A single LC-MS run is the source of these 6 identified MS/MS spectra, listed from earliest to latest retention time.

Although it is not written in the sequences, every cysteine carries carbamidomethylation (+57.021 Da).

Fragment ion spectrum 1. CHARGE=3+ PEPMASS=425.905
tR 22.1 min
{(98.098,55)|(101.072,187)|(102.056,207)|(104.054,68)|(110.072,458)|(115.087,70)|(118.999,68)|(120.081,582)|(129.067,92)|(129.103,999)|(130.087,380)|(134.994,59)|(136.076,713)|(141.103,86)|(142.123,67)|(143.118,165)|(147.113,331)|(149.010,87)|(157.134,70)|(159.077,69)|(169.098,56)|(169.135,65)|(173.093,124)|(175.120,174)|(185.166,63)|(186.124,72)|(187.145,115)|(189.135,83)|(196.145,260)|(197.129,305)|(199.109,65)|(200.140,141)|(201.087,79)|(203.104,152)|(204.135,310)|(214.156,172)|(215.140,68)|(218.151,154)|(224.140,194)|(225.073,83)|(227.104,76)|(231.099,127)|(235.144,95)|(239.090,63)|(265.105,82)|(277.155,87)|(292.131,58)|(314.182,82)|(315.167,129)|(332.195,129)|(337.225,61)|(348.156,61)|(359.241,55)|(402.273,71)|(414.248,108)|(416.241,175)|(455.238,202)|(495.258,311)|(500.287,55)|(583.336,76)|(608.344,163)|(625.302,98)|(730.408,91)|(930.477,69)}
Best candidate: KKDPEFEALAK
Match confidence: 0.99
Also possible: nothing close
Peaks accounted for: 147.113 -> y1, 218.151 -> y2, 402.273 -> y4, 129.103 -> b2^2+, 235.144 -> b4^2+, 130.087 -> y1-NH3, 200.140 -> y2-H2O, 348.156 -> int FEA, 102.056 -> immonium E, 120.081 -> immonium F

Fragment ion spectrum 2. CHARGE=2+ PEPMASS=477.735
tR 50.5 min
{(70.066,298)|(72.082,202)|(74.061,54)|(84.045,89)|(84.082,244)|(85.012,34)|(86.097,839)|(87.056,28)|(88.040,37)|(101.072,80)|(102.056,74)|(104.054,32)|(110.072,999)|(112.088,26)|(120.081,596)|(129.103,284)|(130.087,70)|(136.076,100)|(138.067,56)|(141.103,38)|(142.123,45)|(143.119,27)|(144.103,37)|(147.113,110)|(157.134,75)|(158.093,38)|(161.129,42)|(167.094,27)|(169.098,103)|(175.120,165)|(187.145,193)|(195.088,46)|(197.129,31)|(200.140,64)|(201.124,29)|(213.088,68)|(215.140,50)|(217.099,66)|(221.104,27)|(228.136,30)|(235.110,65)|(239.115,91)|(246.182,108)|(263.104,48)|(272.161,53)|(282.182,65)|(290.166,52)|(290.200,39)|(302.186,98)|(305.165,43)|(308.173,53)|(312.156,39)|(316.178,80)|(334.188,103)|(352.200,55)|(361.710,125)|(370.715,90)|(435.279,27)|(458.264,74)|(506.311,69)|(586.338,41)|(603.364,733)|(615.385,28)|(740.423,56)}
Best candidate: FDSFPDVK
Match confidence: 0.95
Also possible: nothing close
Peaks accounted for: 147.113 -> y1, 246.182 -> y2, 458.264 -> y4, 263.104 -> b2, 129.103 -> y1-H2O, 130.087 -> y1-NH3, 235.110 -> a2, 312.156 -> int PDV, 70.066 -> immonium P, 72.082 -> immonium V, 84.082 -> immonium K-NH3, 88.040 -> immonium D, 120.081 -> immonium F

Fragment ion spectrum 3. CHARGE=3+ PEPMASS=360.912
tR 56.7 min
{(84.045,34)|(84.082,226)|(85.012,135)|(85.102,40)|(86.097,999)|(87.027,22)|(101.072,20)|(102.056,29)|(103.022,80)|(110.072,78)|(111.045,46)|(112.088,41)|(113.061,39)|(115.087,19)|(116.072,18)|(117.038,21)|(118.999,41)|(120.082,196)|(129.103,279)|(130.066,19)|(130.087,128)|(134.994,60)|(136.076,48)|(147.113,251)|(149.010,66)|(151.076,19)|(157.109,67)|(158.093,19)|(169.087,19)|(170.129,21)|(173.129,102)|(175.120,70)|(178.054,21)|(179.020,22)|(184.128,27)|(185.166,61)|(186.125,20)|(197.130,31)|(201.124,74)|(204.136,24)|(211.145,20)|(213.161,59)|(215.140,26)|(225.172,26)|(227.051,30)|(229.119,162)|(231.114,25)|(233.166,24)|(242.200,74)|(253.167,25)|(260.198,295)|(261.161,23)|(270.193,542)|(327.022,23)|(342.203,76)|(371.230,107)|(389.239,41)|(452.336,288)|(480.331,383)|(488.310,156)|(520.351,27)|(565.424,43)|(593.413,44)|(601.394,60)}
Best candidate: RLPLIVELK
Match confidence: 0.99
Also possible: nothing close
Peaks accounted for: 147.113 -> y1, 260.198 -> y2, 389.239 -> y3, 488.310 -> y4, 601.394 -> y5, 270.193 -> b2, 184.128 -> b3^2+, 480.331 -> b4, 593.413 -> b5, 129.103 -> y1-H2O, 130.087 -> y1-NH3, 371.230 -> y3-H2O, 253.167 -> b2-NH3, 175.120 -> b3-H2O^2+, 242.200 -> a2, 452.336 -> a4, 565.424 -> a5, 185.166 -> int IV-CO, 201.124 -> int VE-CO, 211.145 -> int LP, 213.161 -> int IV, 229.119 -> int VE, 342.203 -> int IVE, 84.045 -> immonium E-H2O, 84.082 -> immonium K-NH3, 86.097 -> immonium L/I, 102.056 -> immonium E, 112.088 -> immonium R-NH3

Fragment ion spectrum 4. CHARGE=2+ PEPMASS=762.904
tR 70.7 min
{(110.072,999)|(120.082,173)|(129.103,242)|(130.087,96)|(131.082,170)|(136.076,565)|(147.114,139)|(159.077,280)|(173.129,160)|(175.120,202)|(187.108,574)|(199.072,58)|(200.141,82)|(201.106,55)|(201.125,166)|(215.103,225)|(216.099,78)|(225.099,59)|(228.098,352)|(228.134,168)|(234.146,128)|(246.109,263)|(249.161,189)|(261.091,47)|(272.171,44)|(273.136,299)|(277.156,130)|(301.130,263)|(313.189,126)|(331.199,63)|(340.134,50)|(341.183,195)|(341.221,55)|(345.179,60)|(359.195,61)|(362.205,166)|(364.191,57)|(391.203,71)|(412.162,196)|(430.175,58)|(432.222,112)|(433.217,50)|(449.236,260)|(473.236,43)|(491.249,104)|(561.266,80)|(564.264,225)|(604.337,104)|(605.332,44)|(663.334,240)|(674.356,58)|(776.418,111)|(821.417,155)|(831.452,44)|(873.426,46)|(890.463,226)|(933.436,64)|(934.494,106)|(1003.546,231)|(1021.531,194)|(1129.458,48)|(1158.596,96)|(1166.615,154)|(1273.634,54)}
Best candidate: SASLYLNIVDSQSK
Match confidence: 0.99
Also possible: nothing close
Peaks accounted for: 147.114 -> y1, 234.146 -> y2, 362.205 -> y3, 449.236 -> y4, 564.264 -> y5, 663.334 -> y6, 776.418 -> y7, 890.463 -> y8, 1003.546 -> y9, 1166.615 -> y10, 159.077 -> b2, 246.109 -> b3, 359.195 -> b4, 129.103 -> y1-H2O, 130.087 -> y1-NH3, 345.179 -> y3-NH3, 228.098 -> b3-H2O, 341.183 -> b4-H2O, 131.082 -> a2, 331.199 -> a4, 341.221 -> int LNI, 364.191 -> int SLY, 136.076 -> immonium Y

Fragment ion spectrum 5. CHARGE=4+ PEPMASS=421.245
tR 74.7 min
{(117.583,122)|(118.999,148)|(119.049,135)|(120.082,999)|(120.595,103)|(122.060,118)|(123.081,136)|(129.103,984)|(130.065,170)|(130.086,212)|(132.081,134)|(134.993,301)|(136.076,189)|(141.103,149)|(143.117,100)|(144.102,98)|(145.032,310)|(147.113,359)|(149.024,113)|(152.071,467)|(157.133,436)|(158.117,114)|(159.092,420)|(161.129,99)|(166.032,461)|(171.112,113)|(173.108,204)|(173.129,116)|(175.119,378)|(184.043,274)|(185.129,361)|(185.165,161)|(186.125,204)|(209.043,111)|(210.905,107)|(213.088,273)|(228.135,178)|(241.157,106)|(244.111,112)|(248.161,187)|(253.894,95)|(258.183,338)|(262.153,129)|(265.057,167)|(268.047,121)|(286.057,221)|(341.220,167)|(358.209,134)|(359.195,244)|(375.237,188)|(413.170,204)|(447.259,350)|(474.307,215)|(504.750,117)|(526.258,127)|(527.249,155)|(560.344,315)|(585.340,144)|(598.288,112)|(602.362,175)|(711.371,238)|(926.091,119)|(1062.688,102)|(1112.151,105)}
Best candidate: GKPDEALVQLALAQTK
Match confidence: 0.99
Also possible: nothing close
Peaks accounted for: 147.113 -> y1, 248.161 -> y2, 447.259 -> y4, 560.344 -> y5, 186.125 -> b2, 527.249 -> b5, 598.288 -> b6, 711.371 -> b7, 129.103 -> y1-H2O, 130.086 -> y1-NH3, 358.209 -> y3-H2O, 359.195 -> y3-NH3

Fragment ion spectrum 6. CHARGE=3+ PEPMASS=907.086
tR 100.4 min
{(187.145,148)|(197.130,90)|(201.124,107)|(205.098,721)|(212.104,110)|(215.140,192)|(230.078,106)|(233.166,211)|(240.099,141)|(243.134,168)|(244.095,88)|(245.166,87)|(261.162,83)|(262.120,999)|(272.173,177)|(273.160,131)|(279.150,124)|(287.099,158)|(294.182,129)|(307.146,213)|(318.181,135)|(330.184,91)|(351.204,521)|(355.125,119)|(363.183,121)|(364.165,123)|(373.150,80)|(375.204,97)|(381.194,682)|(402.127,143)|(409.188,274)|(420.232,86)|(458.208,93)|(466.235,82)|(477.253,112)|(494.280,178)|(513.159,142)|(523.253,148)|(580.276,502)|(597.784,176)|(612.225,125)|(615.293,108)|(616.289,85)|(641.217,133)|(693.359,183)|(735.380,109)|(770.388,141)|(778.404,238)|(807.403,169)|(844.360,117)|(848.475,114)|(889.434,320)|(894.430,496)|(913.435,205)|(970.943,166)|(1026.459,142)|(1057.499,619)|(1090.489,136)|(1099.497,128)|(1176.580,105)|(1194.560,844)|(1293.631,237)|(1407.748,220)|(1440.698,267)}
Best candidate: GFGFIEQDGGGDVFVHYSNIGGDGFK
Match confidence: 0.99
Also possible: nothing close
Peaks accounted for: 294.182 -> y2, 351.204 -> y3, 466.235 -> y4, 523.253 -> y5, 580.276 -> y6, 693.359 -> y7, 807.403 -> y8, 894.430 -> y9, 1057.499 -> y10, 1194.560 -> y11, 597.784 -> y11^2+, 1293.631 -> y12, 1440.698 -> y13, 770.388 -> y14^2+, 913.435 -> y18^2+, 970.943 -> y19^2+, 1099.497 -> y21^2+, 205.098 -> b2, 262.120 -> b3, 409.188 -> b4, 1026.459 -> y20-NH3^2+, 1090.489 -> b21-NH3^2+, 381.194 -> a4, 215.140 -> int IE-CO, 230.078 -> int DGG, 233.166 -> int FI-CO, 243.134 -> int IE, 244.095 -> int QD, 261.162 -> int FI, 287.099 -> int DGGG, 318.181 -> int GFI

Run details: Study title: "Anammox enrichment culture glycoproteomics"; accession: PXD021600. Species listed for the study: Candidatus Kuenenia stuttgartensis and Candidatus Brocadia sapporoensis. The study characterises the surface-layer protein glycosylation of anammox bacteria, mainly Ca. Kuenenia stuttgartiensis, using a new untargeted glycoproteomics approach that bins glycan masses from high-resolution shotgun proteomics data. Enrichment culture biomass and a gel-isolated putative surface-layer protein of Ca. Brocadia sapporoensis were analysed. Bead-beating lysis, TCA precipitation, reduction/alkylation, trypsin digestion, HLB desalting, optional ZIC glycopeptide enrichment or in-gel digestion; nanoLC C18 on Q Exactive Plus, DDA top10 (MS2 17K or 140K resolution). Recorded for this sample: material: enrichment culture biomass. The digesting enzyme was trypsin. Acquired with HCD fragmentation.